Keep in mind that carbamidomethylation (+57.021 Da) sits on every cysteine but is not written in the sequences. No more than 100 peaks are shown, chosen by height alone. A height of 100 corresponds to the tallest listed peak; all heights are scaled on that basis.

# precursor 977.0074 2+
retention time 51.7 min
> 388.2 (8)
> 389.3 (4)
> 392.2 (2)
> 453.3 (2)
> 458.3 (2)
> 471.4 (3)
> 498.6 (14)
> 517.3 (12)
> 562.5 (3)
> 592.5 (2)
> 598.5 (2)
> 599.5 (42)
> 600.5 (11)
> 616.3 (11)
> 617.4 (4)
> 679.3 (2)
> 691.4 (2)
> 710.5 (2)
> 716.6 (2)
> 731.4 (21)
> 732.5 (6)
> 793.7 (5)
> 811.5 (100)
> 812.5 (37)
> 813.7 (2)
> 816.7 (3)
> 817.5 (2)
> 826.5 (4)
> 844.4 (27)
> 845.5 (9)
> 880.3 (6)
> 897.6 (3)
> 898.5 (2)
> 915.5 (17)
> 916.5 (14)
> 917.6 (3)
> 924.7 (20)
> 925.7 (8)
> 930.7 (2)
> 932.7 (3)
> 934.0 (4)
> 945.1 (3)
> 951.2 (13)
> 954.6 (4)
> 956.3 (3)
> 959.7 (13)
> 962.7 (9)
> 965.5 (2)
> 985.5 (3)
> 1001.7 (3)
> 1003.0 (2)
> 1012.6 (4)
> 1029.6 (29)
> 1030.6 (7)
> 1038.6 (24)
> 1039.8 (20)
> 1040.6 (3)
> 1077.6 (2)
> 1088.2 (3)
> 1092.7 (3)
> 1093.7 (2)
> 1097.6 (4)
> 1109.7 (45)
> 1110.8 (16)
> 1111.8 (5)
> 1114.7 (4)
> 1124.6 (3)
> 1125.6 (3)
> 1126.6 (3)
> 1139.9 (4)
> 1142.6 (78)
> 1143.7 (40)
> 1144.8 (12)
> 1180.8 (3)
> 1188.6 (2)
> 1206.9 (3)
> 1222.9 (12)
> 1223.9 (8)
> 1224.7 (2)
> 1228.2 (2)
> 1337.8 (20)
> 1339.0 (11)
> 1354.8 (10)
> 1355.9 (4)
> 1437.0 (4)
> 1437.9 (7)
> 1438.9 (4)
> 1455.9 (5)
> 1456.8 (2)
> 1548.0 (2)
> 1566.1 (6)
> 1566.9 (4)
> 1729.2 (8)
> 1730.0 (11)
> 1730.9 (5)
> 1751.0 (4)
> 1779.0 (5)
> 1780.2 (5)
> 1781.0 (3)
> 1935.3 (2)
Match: SHYEVDIANLPDTPLIR, confident
Mods: none; Formula: C87H137N23O28; Theoretical neutral mass: 1952.0003 Da; Precursor mass error: -0.0 ppm; Source protein: Uncharacterized protein (Tb05.45E22.420, Q57Z37); Residues: 159-175
Fragment assignments: y_4 (498.6); y_5 (599.5); y_7 (811.5); y_8 (924.7); y_9 (1038.6); y_10 (1109.7); y_11 (1222.9); y_12 (1337.8); b_3 (388.2); b_4 (517.3); b_5 (616.3); b_6 (731.4); b_7 (844.4); b_8 (915.5); b_9 (1029.6); b_10 (1142.6); b_12 (1354.8); b_13 (1455.9); b_16 (1779.0); y_10-NH3 (1092.7); y_14-H2O (1548.0); b_7-H2O (826.5); b_8-H2O (897.6); b_9-NH3 (1012.6); b_10-H2O (1124.6); b_10-NH3 (1125.6); a_10 (1114.7); a_16 (1751.0); y_5 isotope (600.5); b_5 isotope (617.4); b_6 isotope (732.5); y_7 isotope (812.5); b_7 isotope (845.5); b_8-H2O isotope (898.5); y_8 isotope (925.7); b_9 isotope (1030.6); y_9 isotope (1039.8); y_10-NH3 isotope (1093.7); y_10 isotope (1110.8); b_10 isotope (1143.7); y_11 isotope (1223.9); y_12 isotope (1339.0); b_12 isotope (1355.9); b_13 isotope (1456.8); b_16 isotope (1780.2)

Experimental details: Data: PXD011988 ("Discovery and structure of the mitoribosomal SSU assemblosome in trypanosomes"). The sample comes from Trypanosoma brucei brucei TREU927. Sample details: strain: TREU927; material: affinity-purified mitoribosomal small subunit assembly intermediate. enzyme=trypsin. For these measurements the instrument was LTQ Orbitrap Elite. Fragments were measured at unit resolution, so match them within 0.5 m/z.